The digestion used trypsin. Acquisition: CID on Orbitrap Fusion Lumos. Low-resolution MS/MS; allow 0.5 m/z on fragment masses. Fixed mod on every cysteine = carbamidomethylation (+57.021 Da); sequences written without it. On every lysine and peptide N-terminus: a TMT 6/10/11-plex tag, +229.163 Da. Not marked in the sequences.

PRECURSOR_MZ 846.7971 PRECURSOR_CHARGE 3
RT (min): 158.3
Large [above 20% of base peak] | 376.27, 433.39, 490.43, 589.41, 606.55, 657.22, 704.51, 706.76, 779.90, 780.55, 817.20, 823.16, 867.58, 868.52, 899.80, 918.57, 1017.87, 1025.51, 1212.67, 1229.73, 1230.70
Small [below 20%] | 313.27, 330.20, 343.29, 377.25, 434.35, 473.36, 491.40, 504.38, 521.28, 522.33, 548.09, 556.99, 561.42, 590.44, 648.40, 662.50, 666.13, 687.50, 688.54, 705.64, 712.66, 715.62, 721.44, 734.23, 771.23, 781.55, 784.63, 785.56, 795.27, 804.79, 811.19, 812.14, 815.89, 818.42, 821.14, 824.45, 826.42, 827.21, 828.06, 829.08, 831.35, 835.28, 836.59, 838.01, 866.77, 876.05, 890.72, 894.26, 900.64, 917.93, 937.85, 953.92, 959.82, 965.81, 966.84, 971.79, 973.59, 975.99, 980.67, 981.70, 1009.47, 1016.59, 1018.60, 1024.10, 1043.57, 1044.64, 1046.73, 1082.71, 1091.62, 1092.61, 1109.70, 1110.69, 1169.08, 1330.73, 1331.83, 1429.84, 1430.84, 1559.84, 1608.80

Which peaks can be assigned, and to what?
| m/z | ion |
|---|---|
| 376.27 | y(1) +K |
| 490.43 | y(2) +N |
| 589.41 | y(3) +V |
| 704.51 | y(4) +D |
| 867.58 | y(5) +Y |
| 980.67 | y(6) +I |
| 1109.70 | y(7) +E |
| 343.29 | b(1) +L |
| 784.63 | b(6) |
| 1043.57 | b(9) +DGS |
| 1229.73 | b(11) +SV |
| 1330.73 | b(12) +T |
| 666.13 | b(12) 2+ |
| 1429.84 | b(13) +V |
| 715.62 | b(13) 2+ |
| 779.90 | b(14) 2+ +E |
| 836.59 | b(15) 2+ +I |
| 975.99 | b(17) 2+ +YD |
| 1025.51 | b(18) 2+ +V |
| 473.36 | y(2)-NH3 |
| 687.50 | y(4)-NH3 |
| 1091.62 | y(7)-H2O |
| 1092.61 | y(7)-NH3 |
| 556.99 | b(10)-H2O 2+ |
| 606.55 | b(11)-H2O 2+ |
| 657.22 | b(12)-H2O 2+ |
| 706.76 | b(13)-H2O 2+ |
| 771.23 | b(14)-H2O 2+ |
| 377.25 | y(1) isotope |
| 491.40 | y(2) isotope |
| 590.44 | y(3) isotope |
| 705.64 | y(4) isotope |
| 785.56 | b(6) isotope |
| 868.52 | y(5) isotope |
| 1110.69 | y(7) isotope |
| 1230.70 | b(11) isotope |
| 1331.83 | b(12) isotope |

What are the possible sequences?
LPSGTVDGSSVTVEIYDVNK 99%

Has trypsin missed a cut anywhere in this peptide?
The peptide contains none.

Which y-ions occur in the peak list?
y1, y2, y3, y4, y5, y6 and y7.